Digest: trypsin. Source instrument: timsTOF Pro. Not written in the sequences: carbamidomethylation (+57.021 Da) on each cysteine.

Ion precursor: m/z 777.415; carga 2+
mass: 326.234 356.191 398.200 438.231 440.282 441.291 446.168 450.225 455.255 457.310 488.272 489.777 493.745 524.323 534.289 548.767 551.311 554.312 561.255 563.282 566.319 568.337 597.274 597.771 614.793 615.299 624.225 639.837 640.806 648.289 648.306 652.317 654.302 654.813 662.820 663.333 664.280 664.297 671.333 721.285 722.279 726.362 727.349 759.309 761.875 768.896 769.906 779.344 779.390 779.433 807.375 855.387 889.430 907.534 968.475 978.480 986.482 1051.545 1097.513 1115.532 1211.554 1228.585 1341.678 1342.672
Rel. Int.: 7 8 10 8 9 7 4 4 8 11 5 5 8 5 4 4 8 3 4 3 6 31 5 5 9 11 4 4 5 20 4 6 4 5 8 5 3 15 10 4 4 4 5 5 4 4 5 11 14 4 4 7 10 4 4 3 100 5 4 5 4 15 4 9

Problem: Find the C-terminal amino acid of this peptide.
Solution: L/I (leucine or isoleucine).

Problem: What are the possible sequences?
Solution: LVLNQPLQSYHEL (confidence 99%)

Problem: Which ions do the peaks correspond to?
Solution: 326.234 (b3) | 356.191 (int(LNQ)) | 398.200 (y3) | 440.282 (b4) | 455.255 (int(VLNQ)) | 493.745 (y8^2) | 548.767 (y9-H2O^2) | 551.311 (b5-NH3) | 561.255 (y4) | 568.337 (b5) | 614.793 (y10^2) | 615.299 (y10^2 isotope) | 648.289 (y5) | 662.820 (y11-NH3^2) | 671.333 (y11^2) | 759.309 (y6-NH3) | 768.896 (prec-NH3^2) | 889.430 (y7) | 968.475 (y8-H2O) | 986.482 (y8) | 1097.513 (y9-NH3) | 1211.554 (y10-NH3) | 1228.585 (y10) | 1341.678 (y11)

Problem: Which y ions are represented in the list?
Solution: y3, y4, y5, y7, y8, y10 and y11.